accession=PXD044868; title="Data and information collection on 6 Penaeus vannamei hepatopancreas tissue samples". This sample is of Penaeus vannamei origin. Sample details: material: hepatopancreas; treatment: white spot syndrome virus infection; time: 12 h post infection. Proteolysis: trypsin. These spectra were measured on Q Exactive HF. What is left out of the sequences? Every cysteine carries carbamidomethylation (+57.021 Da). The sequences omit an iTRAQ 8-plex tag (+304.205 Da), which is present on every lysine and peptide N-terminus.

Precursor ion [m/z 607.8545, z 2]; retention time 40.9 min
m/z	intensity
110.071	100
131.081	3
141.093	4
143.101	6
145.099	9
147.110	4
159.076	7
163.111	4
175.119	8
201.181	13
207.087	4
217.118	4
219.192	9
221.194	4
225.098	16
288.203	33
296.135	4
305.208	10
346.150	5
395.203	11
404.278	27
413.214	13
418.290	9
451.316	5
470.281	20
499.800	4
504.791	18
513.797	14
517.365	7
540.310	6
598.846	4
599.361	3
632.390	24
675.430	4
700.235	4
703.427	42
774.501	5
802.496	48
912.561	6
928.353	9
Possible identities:
1. VIDAVHSAV: 99%
Formula: C47[13C]7H91N14[15N]O16
Precursor mass error: -2.4 ppm
Matched intensity: 72%
Bond coverage: 7 of 8
Species: Penaeus vannamei
Precursor neutral mass: 1213.694 Da
Residues whose order the peaks leave open: A8-V9
Explained peaks:
- 110.071: immonium H
- 131.081: internal SA-28
- 159.076: internal SA
- 207.087: internal HS-18
- 225.098: internal HS
- 296.135: internal HSA
- 395.203: y4-18
- 404.278: b1
- 413.214: y4
- 470.281: b6^2
- 504.791: b7-18^2
- 513.797: b7^2
- 517.365: b2
- 540.310: b8-18^2
- 598.846: prec-18^2
- 632.390: b3
- 675.430: a4
- 703.427: b4
- 774.501: a5
- 802.496: b5